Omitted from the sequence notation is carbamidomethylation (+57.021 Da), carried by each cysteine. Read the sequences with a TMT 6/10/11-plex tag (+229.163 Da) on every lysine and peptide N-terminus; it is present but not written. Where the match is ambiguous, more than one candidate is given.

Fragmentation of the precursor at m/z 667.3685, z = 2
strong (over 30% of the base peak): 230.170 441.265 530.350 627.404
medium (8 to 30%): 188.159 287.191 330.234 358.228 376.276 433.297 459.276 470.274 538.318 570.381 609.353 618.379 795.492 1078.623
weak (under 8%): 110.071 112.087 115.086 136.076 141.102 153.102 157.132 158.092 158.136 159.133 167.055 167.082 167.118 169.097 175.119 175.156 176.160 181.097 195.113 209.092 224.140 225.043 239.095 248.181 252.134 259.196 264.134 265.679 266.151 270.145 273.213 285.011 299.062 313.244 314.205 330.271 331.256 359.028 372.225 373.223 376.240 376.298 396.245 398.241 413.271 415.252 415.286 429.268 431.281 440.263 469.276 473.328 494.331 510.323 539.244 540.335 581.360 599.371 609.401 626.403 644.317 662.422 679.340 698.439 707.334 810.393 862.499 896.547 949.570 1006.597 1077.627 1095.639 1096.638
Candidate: GAT[+79.9663]PAPPGK 99%
Monoisotopic mass: 1332.7208 Da
Precursor error: +1.2 ppm
Bonds covered: 8 of 8
Protein match: Treacle protein (TCOF1, Q13428)
Measured neutral mass: 1332.722 Da
Stretches of unproven order: none
Ions assigned: 627.404 y4 | 441.265 b3-98 | 230.170 tag ion | 530.350 y3 | 376.276 y1 | 358.228 b2 | 330.234 a2 | 287.191 b1 | 618.379 p-98^2 | 538.318 b4-98 | 795.492 y6 | 609.353 b5-98 | 433.297 y2 | 698.439 y5 | 169.097 int. PA | 415.286 y2-18 | 259.196 a1 | 314.205 y4^2 | 195.113 int. PP | 141.102 int. PA-28 | 252.134 int. PPG | 949.570 y8-98 | 707.334 b5 | 679.340 a5 | 539.244 b3 | 167.118 int. PP-28 | 266.151 int. PAP

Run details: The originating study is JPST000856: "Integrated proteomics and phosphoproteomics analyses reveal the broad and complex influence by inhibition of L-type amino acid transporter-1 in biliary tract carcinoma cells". This one is from Homo sapiens. Recorded for this sample: strain: KKU-100; material: biliary tract cancer cells; extract: IMAC phosphopeptide enrichment. Protein digestion was performed with trypsin. MS/MS acquired on Q Exactive.